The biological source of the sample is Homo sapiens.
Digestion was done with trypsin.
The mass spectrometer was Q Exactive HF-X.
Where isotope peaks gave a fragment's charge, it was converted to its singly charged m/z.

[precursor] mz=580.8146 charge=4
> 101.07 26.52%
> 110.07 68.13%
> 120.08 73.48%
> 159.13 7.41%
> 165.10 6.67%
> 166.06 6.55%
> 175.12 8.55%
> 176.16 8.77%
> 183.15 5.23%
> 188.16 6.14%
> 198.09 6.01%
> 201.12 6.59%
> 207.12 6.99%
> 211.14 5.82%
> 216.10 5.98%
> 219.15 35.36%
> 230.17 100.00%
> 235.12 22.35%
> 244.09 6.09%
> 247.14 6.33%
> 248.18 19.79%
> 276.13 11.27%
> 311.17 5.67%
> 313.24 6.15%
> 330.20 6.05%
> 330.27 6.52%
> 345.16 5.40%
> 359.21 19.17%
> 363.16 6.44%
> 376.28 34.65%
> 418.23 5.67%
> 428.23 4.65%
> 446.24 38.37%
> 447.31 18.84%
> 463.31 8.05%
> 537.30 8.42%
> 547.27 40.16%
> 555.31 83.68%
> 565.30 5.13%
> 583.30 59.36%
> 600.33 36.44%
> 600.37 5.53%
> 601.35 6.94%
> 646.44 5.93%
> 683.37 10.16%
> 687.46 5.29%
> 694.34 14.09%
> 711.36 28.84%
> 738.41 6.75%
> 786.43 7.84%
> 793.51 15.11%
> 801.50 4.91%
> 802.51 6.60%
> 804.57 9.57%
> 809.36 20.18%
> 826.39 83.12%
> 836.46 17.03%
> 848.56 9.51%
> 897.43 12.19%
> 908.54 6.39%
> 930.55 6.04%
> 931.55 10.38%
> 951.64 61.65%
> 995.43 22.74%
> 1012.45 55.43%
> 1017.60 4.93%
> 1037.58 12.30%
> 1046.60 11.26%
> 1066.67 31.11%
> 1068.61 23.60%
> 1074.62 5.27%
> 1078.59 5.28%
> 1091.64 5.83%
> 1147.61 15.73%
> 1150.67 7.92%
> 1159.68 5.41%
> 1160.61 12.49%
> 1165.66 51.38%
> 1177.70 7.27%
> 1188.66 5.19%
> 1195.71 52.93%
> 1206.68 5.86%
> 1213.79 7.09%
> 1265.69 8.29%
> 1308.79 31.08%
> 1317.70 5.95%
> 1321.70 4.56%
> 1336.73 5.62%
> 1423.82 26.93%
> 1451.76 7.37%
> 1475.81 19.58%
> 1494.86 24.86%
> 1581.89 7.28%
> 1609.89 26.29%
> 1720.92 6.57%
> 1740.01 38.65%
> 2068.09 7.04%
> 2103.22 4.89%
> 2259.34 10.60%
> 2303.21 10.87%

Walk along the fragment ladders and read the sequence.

The neutral mass is 2319.229 Da for the 4+ precursor at m/z 580.8146.

y series, reading in from the C-terminus, initial value water plus a proton (19.018):
y1 376.28: +357.26 = K(+229.16)
y2 447.31: +71.03 = A
y3 804.57: +357.26 = K(+229.16)
y4 951.64: +147.07 = F
y5 1066.67: +115.03 = D
y6 1195.71: +129.04 = E
y7 1308.79: +113.08 = L/I
y8 1423.82: +115.03 = D
y9 1494.86: +71.04 = A
y10 1609.89: +115.03 = D
Intact peptide (MH+) less the final y ion: 710.35 = an open gap

Here is the b series, read from the N-terminus and starting from a proton (1.007):
b1 359.21: +358.20 = E with the terminal +229.16
b2 446.24: +87.03 = S
b3 583.30: +137.06 = H
b4 711.36: +128.06 = Q
b5 826.39: +115.03 = D
b6 897.43: +71.04 = A
b7 1012.45: +115.02 = D

This spectrum was matched to (+229.16)-ESHQDADIEDFK(+229.16)AK(+229.16), which has a computed mass of 2319.232 Da. Note that the steps do not separate L from I.

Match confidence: very strong
Ions assigned: 230.17 = whole tag; 555.31 = a3; 826.39 = b5; 120.08 = Imm-F; 110.07 = Imm-H; 951.64 = y4; 583.30 = b3; 1012.45 = b7; 1195.71 = y6; 446.24 = b2; 376.28 = y1; 1066.67 = y5; 1308.79 = y7; 711.36 = b4; 1423.82 = y8; 101.07 = Imm-Q; 1609.89 = y10; 1494.86 = y9; 995.43 = b7-NH3; 809.36 = b5-NH3; 359.21 = b1; 447.31 = y2; 897.43 = b6; 683.37 = a4; 804.57 = y3; 537.30 = y10+++; 1177.70 = y6-H2O; 1720.92 = y11-NH3; 244.09 = internal QD; 216.10 = internal QD-CO; 565.30 = b3-H2O; 428.23 = b2-H2O